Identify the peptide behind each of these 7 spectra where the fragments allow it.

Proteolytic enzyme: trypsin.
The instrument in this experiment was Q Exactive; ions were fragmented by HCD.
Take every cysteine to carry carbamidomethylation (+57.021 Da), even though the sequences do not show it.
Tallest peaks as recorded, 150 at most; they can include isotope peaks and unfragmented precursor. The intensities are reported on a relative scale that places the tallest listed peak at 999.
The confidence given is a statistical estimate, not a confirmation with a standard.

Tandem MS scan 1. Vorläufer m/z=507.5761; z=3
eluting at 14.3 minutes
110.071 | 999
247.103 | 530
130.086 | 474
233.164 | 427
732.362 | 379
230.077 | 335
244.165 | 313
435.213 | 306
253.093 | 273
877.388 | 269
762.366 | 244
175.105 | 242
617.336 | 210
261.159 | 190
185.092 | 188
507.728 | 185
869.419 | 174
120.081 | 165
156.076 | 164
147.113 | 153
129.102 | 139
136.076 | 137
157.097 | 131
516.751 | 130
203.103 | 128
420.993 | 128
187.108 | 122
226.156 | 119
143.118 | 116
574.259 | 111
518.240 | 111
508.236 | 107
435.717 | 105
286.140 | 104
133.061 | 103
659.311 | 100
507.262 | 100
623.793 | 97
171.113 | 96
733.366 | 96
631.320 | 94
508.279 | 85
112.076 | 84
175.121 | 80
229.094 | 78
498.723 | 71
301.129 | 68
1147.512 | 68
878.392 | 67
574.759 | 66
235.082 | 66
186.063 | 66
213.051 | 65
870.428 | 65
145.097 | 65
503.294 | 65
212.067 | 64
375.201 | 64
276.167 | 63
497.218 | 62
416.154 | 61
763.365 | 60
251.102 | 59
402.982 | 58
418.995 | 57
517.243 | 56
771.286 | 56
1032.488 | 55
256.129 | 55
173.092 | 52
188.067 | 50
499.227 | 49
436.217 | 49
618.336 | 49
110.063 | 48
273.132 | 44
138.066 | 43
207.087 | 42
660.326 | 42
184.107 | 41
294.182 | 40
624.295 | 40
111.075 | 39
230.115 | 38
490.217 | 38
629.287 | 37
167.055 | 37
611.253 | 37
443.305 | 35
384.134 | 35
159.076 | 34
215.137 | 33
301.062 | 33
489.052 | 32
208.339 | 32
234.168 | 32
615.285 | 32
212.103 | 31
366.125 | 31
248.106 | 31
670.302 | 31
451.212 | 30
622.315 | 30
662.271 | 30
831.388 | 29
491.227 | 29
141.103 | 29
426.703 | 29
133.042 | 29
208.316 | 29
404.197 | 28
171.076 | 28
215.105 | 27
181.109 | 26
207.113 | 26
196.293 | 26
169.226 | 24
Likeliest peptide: TTAVDYHDNGATVR at M+1
Posterior probability: 99%
Calculated monoisotopic mass: 1518.7063 Da
Share of listed intensity explained: 36%
Interpreted peaks: 175.121 y1 | 503.294 y5 | 617.336 y6 | 732.362 y7 | 869.419 y8 | 435.213 y8(2+) | 1032.488 y9 | 516.751 y9(2+) | 1147.512 y10 | 574.259 y10(2+) | 623.793 y11(2+) | 659.311 y12(2+) | 203.103 b2 | 426.703 y8-NH3(2+) | 615.285 y11-NH3(2+) | 185.092 b2-H2O | 256.129 b3-H2O | 175.105 a2 | 212.103 internal GAT-H2O | 230.115 internal GAT | 286.140 internal AVD | 416.154 internal DYH | 110.071 imm H | 136.076 imm Y | 111.075 imm H M+1 | 435.717 y8(2+) M+1 | 436.217 y8(2+) M+2 | 574.759 y10(2+) M+1 | 618.336 y6 M+1 | 624.295 y11(2+) M+1 | 733.366 y7 M+1 | 870.428 y8 M+1

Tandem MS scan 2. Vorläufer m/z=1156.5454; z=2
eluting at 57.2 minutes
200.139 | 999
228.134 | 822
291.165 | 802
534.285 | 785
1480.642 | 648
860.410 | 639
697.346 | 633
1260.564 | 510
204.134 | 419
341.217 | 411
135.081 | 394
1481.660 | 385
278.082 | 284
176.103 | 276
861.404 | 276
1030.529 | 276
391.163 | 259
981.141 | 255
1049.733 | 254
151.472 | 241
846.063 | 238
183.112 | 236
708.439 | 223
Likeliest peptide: unknown

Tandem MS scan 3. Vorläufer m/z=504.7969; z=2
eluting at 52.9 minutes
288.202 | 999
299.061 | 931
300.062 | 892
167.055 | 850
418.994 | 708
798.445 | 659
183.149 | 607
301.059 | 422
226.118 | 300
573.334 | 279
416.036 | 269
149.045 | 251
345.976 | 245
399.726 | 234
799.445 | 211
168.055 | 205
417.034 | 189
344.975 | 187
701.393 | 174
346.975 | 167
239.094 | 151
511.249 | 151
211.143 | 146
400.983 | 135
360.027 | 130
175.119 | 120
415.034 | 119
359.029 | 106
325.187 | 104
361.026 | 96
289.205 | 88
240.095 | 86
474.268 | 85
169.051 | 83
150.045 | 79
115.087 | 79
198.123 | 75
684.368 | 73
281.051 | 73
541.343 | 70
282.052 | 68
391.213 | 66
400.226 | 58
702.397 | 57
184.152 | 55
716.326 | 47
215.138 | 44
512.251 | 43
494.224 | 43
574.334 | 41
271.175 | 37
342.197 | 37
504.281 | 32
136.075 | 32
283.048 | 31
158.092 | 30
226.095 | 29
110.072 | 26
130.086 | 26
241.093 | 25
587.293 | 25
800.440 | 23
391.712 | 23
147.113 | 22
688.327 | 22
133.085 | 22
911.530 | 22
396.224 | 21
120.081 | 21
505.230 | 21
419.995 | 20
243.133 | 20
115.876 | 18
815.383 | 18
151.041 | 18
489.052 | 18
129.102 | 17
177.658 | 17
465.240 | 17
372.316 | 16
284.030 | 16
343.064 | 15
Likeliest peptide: PLPQVADIR
Posterior probability: 99%
Calculated monoisotopic mass: 1007.5764 Da
Share of listed intensity explained: 37%
Peptide ends: one end was not made by the enzyme
Interpreted peaks: 175.119 y1 | 288.202 y2 | 474.268 y4 | 573.334 y5 | 701.393 y6 | 798.445 y7 | 399.726 y7(2+) | 911.530 y8 | 211.143 b2 | 158.092 y1-NH3 | 271.175 y2-NH3 | 684.368 y6-NH3 | 342.197 y6-H2O(2+) | 391.213 y7-NH3(2+) | 183.149 a2 | 325.187 internal PQV | 396.224 internal PQVA | 511.249 internal PQVAD | 184.152 a2 M+1 | 289.205 y2 M+1 | 391.712 y7-NH3(2+) M+1 | 400.226 y7(2+) M+1 | 512.251 internal PQVAD M+1 | 574.334 y5 M+1 | 702.397 y6 M+1 | 799.445 y7 M+1

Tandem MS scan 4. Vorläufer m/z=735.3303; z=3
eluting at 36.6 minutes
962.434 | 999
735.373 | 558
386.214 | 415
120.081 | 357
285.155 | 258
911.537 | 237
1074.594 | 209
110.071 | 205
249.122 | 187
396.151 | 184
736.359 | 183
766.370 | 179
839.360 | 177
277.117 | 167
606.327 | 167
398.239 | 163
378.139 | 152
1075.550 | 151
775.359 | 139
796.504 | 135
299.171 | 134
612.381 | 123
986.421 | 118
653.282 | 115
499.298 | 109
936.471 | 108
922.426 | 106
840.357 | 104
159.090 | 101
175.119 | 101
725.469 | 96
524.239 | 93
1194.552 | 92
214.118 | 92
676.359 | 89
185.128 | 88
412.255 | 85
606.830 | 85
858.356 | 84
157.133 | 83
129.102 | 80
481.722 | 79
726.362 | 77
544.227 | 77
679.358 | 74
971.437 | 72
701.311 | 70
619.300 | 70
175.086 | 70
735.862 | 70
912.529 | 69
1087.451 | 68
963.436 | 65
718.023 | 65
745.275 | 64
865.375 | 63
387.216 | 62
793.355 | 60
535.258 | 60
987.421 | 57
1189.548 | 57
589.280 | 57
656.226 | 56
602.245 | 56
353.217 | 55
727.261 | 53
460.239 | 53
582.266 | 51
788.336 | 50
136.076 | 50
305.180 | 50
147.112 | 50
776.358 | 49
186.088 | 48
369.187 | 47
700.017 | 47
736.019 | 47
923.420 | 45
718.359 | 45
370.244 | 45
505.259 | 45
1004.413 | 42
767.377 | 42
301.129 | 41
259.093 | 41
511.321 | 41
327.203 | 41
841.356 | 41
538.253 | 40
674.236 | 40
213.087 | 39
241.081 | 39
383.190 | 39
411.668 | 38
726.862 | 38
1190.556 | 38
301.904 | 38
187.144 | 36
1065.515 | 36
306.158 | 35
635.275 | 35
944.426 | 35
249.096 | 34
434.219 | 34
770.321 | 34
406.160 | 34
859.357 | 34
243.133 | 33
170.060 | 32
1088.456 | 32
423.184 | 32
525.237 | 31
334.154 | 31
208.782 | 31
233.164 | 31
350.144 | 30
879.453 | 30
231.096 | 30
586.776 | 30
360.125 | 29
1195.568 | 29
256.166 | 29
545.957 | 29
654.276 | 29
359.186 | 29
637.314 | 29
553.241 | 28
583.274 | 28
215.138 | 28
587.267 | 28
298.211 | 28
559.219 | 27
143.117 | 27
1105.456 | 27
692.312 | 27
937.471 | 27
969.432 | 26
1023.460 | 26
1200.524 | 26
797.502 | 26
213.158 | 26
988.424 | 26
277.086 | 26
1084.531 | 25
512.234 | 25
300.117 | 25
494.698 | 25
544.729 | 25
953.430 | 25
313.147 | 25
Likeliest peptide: VAMHM(+31.99)VSSETLFWETM(+15.99)EK
Posterior probability: 45%
Also possible: VAM(+31.99)HMVSSETLFWETM(+15.99)EK, 40%
The site of the modification is ambiguous.
Interpreted peaks (first sequence): 147.112 y1 | 423.184 y3 | 524.239 y4 | 653.282 y5 | 839.360 y6 | 986.421 y7 | 602.245 b5 | 701.311 b6 | 788.336 b7 | 1004.413 b9 | 1105.456 b10 | 553.241 b10(2+) | 129.102 y1-H2O | 406.160 y3-NH3 | 460.239 y4-CH4SO | 589.280 y5-CH4SO | 635.275 y5-H2O | 775.359 y6-CH4SO | 411.668 y6-NH3(2+) | 922.426 y7-CH4SO | 793.355 y13-NH3(2+) | 770.321 b7-H2O | 1087.451 b10-H2O | 544.227 b10-H2O(2+) | 1200.524 b11-H2O | 143.117 a2 | 110.071 imm H | 120.081 imm F | 159.090 imm W | 544.729 b10-H2O(2+) M+1 | 776.358 y6-CH4SO M+1 | 840.357 y6 M+1 | 841.356 y6 M+2 | 987.421 y7 M+1 | 988.424 y7 M+2 | 1088.456 b10-H2O M+1

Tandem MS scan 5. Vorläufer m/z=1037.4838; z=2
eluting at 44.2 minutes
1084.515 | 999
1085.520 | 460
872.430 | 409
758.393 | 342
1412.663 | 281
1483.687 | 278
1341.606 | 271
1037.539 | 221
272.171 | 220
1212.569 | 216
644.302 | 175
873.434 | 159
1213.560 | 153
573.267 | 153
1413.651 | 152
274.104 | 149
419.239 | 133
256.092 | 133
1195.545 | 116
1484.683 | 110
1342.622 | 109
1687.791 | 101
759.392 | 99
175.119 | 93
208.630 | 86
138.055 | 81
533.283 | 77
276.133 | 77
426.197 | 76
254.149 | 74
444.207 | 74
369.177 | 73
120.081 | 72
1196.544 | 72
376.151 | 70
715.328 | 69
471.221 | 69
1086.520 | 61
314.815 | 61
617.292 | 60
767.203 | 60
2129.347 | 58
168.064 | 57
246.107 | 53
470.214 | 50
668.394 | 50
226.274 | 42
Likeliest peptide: N(+0.98)GTLGFAAEQPDNPQNFPR
Posterior probability: 90%
Calculated monoisotopic mass: 2072.9552 Da
Share of listed intensity explained: 79%
Interpreted peaks: 175.119 y1 | 272.171 y2 | 419.239 y3 | 533.283 y4 | 758.393 y6 | 872.430 y7 | 1084.515 y9 | 1212.569 y10 | 1341.606 y11 | 1412.663 y12 | 1483.687 y13 | 1687.791 y15 | 274.104 b3 | 444.207 b5 | 1195.545 y10-NH3 | 256.092 b3-H2O | 369.177 b4-H2O | 426.197 b5-H2O | 573.267 b6-H2O | 644.302 b7-H2O | 715.328 b8-H2O | 246.107 a3 | 276.133 internal GFA | 120.081 imm F | 759.392 y6 M+1 | 873.434 y7 M+1 | 1085.520 y9 M+1 | 1086.520 y9 M+2 | 1196.544 y10-NH3 M+1 | 1484.683 y13 M+1

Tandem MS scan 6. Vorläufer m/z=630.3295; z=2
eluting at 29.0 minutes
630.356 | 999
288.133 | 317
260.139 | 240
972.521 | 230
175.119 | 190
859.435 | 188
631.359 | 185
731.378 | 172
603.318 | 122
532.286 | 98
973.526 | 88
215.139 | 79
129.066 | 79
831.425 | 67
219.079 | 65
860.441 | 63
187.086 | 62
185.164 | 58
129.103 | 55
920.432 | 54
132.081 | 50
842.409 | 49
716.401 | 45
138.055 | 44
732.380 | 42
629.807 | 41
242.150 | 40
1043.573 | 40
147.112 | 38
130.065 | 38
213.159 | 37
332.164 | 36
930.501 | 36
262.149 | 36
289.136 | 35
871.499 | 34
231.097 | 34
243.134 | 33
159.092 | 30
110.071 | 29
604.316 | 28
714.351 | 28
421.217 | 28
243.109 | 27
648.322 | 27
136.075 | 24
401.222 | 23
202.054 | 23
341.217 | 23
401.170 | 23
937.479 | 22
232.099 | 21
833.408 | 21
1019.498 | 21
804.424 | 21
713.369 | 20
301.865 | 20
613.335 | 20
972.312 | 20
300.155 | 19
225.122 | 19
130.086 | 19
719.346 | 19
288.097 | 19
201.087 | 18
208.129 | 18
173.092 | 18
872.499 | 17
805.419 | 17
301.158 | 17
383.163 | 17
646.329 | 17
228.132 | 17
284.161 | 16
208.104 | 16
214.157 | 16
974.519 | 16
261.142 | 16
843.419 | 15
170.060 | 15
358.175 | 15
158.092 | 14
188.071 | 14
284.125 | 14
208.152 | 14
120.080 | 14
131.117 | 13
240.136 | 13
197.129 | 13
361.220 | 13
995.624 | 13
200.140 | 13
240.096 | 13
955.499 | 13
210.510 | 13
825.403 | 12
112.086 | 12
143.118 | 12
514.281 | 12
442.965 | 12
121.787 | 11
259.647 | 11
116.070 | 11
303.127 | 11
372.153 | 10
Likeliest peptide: TWLQQAGNVSR
Posterior probability: 99%
Calculated monoisotopic mass: 1258.6418 Da
Share of listed intensity explained: 43%
Peptide ends: one end was not made by the enzyme
Interpreted peaks: 175.119 y1 | 262.149 y2 | 361.220 y3 | 532.286 y5 | 603.318 y6 | 731.378 y7 | 859.435 y8 | 972.521 y9 | 288.133 b2 | 401.222 b3 | 158.092 y1-NH3 | 713.369 y7-H2O | 714.351 y7-NH3 | 842.409 y8-NH3 | 421.217 y8-H2O(2+) | 955.499 y9-NH3 | 260.139 a2 | 129.066 internal AG | 242.150 internal LQ | 243.109 internal AGN | 112.086 imm R-NH3 | 159.092 imm W | 261.142 a2 M+1 | 289.136 b2 M+1 | 604.316 y6 M+1 | 732.380 y7 M+1 | 843.419 y8-NH3 M+1 | 860.441 y8 M+1 | 973.526 y9 M+1

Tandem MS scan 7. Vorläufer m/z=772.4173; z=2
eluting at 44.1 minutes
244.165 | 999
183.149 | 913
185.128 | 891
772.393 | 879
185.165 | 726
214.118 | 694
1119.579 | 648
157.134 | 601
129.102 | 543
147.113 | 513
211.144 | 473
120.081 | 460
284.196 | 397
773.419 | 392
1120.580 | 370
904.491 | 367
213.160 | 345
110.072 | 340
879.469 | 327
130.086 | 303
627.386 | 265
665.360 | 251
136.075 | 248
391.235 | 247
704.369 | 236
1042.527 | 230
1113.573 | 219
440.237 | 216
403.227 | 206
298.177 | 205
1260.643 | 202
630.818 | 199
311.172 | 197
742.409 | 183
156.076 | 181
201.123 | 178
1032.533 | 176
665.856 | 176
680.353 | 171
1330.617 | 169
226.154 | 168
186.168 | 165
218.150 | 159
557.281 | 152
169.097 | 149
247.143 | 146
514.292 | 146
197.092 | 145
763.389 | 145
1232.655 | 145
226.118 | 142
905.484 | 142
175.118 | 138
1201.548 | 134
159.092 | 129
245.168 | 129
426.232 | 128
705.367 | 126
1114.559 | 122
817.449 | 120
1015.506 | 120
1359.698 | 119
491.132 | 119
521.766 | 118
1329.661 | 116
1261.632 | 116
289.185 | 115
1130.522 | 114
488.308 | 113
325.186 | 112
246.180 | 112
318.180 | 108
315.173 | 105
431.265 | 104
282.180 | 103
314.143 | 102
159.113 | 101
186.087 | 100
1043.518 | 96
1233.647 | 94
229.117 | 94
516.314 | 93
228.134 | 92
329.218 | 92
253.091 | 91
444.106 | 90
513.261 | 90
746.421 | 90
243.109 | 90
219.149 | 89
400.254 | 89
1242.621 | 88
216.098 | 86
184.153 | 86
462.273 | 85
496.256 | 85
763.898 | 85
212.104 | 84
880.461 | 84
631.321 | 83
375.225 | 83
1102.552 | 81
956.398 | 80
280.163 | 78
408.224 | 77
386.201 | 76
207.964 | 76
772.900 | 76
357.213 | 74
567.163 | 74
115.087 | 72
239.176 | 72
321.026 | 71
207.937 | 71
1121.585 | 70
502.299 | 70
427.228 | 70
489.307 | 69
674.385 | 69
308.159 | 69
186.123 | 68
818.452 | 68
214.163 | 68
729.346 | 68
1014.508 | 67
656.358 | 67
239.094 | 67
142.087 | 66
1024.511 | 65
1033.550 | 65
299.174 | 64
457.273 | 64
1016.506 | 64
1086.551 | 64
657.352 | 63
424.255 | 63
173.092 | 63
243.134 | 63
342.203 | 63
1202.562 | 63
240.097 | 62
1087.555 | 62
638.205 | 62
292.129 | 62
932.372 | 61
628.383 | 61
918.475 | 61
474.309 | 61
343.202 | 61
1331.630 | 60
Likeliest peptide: VNPLSQSINQAFPK at M+1
Posterior probability: 99%
Calculated monoisotopic mass: 1541.8202 Da
Share of listed intensity explained: 33%
Interpreted peaks: 147.113 y1 | 244.165 y2 | 391.235 y3 | 462.273 y4 | 704.369 y6 | 817.449 y7 | 904.491 y8 | 1032.533 y9 | 1119.579 y10 | 1232.655 y11 | 665.360 y12(2+) | 214.118 b2 | 311.172 b3 | 424.255 b4 | 129.102 y1-H2O | 130.086 y1-NH3 | 226.154 y2-H2O | 1015.506 y9-NH3 | 1102.552 y10-NH3 | 656.358 y12-H2O(2+) | 197.092 b2-NH3 | 186.123 a2 | 763.389 p-NH3(2+) | 280.163 internal PLS-H2O | 298.177 internal PLS | 314.143 internal NQA | 325.186 internal NPL | 426.232 internal PLSQ | 427.228 internal INQA | 120.081 imm F | 245.168 y2 M+1 | 705.367 y6 M+1 | 818.452 y7 M+1 | 1016.506 y9-NH3 M+1 | 1120.580 y10 M+1 | 1121.585 y10 M+2 | 1233.647 y11 M+1